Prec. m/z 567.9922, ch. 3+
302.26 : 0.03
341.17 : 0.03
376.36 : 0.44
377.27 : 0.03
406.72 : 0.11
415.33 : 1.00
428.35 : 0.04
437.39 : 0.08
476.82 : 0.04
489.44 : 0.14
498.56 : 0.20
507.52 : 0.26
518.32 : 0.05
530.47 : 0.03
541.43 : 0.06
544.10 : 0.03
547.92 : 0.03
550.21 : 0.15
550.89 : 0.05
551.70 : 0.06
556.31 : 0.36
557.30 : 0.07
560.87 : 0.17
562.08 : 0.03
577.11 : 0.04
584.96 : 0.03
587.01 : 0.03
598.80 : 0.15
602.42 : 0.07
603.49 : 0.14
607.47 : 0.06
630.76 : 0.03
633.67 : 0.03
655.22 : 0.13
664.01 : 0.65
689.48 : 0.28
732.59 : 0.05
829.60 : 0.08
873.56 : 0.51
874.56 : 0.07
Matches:
* [+229.1629]-IMQSPSPENLK[+229.1629] | 99%
Modified residues: a TMT 6/10/11-plex tag on the N-terminus and a TMT 6/10/11-plex tag on K11; Calculated mass: 1700.9537 Da; Precursor error: +0.6 ppm; Bonds covered: 7 of 10; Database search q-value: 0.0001; Neutral mass: 1700.955 Da
Peak annotations:
302.26 : 0.03 <n/a>
341.17 : 0.03 <n/a>
376.36 : 0.44 <y1>
377.27 : 0.03 <y1 isotope>
406.72 : 0.11 <n/a>
415.33 : 1.00 <y5²⁺>
428.35 : 0.04 <b6-H2O²⁺>
437.39 : 0.08 <b6²⁺>
476.82 : 0.04 <b7-H2O²⁺>
489.44 : 0.14 <y2>
498.56 : 0.20 <y7-H2O²⁺>
507.52 : 0.26 <y7²⁺>
518.32 : 0.05 <n/a>
530.47 : 0.03 <n/a>
541.43 : 0.06 <n/a>
544.10 : 0.03 <n/a>
547.92 : 0.03 <n/a>
550.21 : 0.15 <n/a>
550.89 : 0.05 <n/a>
551.70 : 0.06 <n/a>
556.31 : 0.36 <n/a>
557.30 : 0.07 <n/a>
560.87 : 0.17 <n/a>
562.08 : 0.03 <n/a>
577.11 : 0.04 <n/a>
584.96 : 0.03 <n/a>
587.01 : 0.03 <n/a>
598.80 : 0.15 <n/a>
602.42 : 0.07 <b3>
603.49 : 0.14 <y3>
607.47 : 0.06 <b9²⁺>
630.76 : 0.03 <n/a>
633.67 : 0.03 <n/a>
655.22 : 0.13 <b10-H2O²⁺>
664.01 : 0.65 <b10²⁺>
689.48 : 0.28 <b4>
732.59 : 0.05 <y4>
829.60 : 0.08 <y5>
873.56 : 0.51 <b6>
874.56 : 0.07 <b6 isotope>

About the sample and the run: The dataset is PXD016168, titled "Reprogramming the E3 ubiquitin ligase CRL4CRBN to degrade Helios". The sample was obtained from Homo sapiens. Recorded for this sample: run type: fraction series; strain: Jurkat; material: cells; health: T-cell acute lymphoblastic leukemia cell line; time: 4 hours; tmt channels: vehicle (DMSO) x3, ALV1 1 µM, ALV2 1 µM; fraction: 19. Protein digestion was performed with trypsin. Fragmentation: CID; instrument: Orbitrap Fusion Lumos. Fragment m/z values are accurate only to about 0.5.